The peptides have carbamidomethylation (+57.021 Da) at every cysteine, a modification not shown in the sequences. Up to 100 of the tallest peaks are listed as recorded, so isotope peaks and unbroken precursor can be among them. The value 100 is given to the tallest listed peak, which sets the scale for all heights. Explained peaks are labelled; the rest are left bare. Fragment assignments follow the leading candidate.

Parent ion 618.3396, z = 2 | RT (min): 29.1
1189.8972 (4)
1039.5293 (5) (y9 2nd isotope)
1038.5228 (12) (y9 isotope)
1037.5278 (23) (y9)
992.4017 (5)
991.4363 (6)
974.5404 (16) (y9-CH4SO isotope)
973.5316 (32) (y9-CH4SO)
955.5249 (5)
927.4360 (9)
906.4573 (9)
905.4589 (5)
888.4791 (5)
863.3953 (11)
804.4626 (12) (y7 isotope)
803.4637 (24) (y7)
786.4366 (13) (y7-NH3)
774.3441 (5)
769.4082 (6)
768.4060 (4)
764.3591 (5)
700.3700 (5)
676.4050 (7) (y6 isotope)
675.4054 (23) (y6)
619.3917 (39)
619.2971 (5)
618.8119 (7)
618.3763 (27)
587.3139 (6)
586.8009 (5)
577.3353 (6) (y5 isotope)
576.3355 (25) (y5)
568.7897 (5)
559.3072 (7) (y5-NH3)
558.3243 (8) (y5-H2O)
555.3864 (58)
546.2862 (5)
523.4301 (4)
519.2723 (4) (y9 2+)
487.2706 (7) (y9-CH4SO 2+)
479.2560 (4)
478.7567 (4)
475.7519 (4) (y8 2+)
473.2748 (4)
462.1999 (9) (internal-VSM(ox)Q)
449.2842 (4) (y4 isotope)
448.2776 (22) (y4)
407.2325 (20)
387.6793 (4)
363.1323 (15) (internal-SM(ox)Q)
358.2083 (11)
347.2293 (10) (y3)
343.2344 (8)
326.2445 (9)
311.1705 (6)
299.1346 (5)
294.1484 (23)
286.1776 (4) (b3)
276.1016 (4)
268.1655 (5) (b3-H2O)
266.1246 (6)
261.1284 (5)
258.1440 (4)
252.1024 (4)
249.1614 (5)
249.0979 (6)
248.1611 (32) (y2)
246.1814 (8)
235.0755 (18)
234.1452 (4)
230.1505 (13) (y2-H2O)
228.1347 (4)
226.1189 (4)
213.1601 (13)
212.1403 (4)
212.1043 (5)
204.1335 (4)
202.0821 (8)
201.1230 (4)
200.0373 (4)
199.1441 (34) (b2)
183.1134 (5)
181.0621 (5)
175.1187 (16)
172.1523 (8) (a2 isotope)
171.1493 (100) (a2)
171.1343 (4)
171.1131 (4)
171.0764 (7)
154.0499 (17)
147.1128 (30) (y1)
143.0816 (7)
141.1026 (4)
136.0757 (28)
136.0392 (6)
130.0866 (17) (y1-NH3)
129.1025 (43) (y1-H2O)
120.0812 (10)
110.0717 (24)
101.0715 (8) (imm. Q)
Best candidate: VVSM(ox)QVQTVTK, 99%
Elemental formula: C52H94N14O18S | Bond coverage: 9 of 10 | From protein: Inactive N-acetylated-alpha-linked acidic dipeptidase-like protein 2 (NAALADL2, Q58DX5) | Organism: Homo sapiens | Order taken from the database: none

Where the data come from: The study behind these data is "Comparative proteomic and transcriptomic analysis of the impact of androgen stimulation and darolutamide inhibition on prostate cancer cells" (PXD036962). Sample: Homo sapiens. Sample conditions: strain: VCaP; material: prostate cancer cell line. The proteins underwent trypsin digestion. MS2 spectra: HCD, acquired on Q Exactive Plus.